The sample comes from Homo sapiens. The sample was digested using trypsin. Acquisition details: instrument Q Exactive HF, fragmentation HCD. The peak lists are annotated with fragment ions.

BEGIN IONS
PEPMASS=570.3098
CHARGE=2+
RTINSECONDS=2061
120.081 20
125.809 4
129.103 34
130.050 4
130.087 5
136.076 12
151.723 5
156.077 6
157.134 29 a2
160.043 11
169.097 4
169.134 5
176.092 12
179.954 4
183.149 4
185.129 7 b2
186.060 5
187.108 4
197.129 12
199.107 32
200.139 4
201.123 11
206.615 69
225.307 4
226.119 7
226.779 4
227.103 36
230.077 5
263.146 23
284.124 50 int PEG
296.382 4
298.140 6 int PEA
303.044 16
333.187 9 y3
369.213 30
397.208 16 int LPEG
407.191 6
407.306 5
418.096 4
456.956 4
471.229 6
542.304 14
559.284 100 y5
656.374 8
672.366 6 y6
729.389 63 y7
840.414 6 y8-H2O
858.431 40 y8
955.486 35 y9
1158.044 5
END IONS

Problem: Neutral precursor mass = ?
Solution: It comes to 1138.605 Da, via (m/z − 1.00728) × 2.

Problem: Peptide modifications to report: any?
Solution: No.

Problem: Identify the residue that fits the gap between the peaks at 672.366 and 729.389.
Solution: A difference of 57.023 is observed; it matches glycine (G), residue mass 57.021.

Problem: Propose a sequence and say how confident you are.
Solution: ALPEGLPEASR 99%

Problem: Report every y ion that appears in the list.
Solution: y3, y5, y6, y7, y8 and y9.